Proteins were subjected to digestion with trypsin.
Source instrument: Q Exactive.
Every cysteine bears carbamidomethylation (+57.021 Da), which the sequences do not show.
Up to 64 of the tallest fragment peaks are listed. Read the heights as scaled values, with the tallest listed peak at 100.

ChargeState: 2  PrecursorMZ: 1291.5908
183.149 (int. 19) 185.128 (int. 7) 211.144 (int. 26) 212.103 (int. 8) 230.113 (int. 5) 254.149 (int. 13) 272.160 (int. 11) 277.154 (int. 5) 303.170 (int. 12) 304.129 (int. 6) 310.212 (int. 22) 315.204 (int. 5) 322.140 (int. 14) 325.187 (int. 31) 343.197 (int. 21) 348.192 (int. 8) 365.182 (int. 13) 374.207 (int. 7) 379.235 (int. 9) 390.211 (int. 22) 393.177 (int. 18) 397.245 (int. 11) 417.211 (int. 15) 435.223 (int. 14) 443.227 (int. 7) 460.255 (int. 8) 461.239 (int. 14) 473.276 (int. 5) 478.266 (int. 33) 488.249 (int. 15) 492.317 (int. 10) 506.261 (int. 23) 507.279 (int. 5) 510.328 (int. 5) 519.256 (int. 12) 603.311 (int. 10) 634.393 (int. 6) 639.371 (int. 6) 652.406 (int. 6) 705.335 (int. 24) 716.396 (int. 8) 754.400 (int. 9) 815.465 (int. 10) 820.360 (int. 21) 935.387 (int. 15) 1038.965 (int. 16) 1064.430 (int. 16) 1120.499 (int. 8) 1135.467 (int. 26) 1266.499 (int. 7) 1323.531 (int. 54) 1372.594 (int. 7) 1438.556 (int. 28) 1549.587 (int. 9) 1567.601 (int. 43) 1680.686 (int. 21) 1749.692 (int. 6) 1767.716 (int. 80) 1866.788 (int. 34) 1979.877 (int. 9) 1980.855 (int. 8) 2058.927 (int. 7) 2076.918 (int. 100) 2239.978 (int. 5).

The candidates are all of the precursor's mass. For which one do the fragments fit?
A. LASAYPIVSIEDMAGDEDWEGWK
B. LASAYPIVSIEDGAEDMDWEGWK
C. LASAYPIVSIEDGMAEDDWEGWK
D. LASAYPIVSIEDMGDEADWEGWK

C, LASAYPIVSIEDGMAEDDWEGWK.

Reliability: high, 99%
Fragment assignments: {"2076.92": "y18", "1767.72": "y15", "1323.53": "y11", "1567.60": "y13", "1866.79": "y16", "478.27": "a5", "325.19": "b4-H2O", "1438.56": "y12", "1135.47": "y9", "211.14": "PI internal", "705.34": "y5", "506.26": "b5", "390.21": "y3", "310.21": "PIV internal", "343.20": "b4", "820.36": "y6", "1680.69": "y14", "183.15": "PI-CO internal", "393.18": "ASAY internal", "1038.97": "y18++", "1064.43": "y8", "488.25": "b5-H2O", "935.39": "y7", "322.14": "SAY internal", "254.15": "b3-H2O", "519.26": "y4", "272.16": "b3", "397.25": "PIVS internal", "603.31": "b6", "815.47": "b8", "1979.88": "y17", "1549.59": "y13-H2O", "716.40": "b7", "1120.50": "y19++", "212.10": "ASA-H2O internal", "185.13": "b2", "374.21": "YPI internal", "1266.50": "y10", "1749.69": "y15-H2O", "304.13": "SAY-H2O internal", "639.37": "PIVSIE internal", "315.20": "a4", "473.28": "YPIV internal", "2239.98": "y19", "230.11": "ASA internal", "510.33": "PIVSI internal"}